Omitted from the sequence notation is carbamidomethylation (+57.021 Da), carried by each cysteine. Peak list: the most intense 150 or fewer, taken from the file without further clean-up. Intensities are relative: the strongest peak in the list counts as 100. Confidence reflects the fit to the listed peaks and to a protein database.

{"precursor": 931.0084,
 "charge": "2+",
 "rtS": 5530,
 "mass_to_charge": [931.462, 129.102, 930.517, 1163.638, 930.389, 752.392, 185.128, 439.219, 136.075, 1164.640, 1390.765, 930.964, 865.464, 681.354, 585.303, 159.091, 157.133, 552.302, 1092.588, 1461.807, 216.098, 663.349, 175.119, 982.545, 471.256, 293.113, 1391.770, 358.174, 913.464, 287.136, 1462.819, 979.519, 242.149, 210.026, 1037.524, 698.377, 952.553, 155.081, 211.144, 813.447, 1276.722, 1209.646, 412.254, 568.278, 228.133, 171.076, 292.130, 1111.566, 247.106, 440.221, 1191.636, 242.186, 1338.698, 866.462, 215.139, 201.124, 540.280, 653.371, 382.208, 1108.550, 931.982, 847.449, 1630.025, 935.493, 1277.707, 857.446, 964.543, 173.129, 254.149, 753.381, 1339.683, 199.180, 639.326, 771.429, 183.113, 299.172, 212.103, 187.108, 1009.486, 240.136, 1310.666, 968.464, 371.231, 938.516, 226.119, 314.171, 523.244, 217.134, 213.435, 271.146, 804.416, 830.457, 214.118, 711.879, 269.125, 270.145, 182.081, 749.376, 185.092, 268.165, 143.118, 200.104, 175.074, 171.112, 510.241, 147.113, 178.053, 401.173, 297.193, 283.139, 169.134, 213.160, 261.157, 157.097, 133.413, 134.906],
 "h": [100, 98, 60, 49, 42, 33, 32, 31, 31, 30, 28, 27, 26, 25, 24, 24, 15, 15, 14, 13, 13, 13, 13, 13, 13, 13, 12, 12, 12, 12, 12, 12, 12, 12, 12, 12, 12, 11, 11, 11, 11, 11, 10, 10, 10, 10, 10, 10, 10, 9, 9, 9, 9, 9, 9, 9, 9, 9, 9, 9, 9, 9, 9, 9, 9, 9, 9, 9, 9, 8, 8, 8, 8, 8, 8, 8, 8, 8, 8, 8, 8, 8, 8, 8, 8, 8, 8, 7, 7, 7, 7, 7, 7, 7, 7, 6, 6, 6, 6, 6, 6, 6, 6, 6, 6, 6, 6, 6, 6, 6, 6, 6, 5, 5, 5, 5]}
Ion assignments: Y immonium = 136.075, a2 = 157.133, y1 = 182.081, b2 = 185.128, b3-H2O = 254.149, internal-ASQ-H2O = 269.125, internal-ASQ = 287.136, y2-H2O = 293.113, internal-ANI = 299.172, internal-LAE = 314.171, internal-ASQA = 358.174, internal-ELK = 371.231, b4-H2O = 382.208, internal-IAQV = 412.254, y3 = 439.219, y3 isotope = 440.221, b5 = 471.256, y4 = 552.302, b6-NH3 = 568.278, b6 = 585.303, y5-H2O = 663.349, y5 = 681.354, b7 = 698.377, y6 = 752.392, y7-H2O = 847.449, y7 = 865.464, y7 isotope = 866.462, y8 = 964.543, b10-NH3 = 979.519, y9 = 1092.588, y10 = 1163.638, y10 isotope = 1164.640, y11 = 1276.722, y12 = 1390.765, y12 isotope = 1391.770, y13 = 1461.807, y13 isotope = 1462.819
Likeliest peptide: LASQANIAQVLAELKEY
How sure: near certain
Modifications: none
Molecular formula: C83H137N21O27
Precursor error: +1.6 ppm
Matched intensity: 39%
Cleavages seen: 13 of 16
Residues the ladder does not order: L1-A2, S3-Q4, K15-E16

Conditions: Species sampled: Homo sapiens. MS2 fragmentation method: HCD.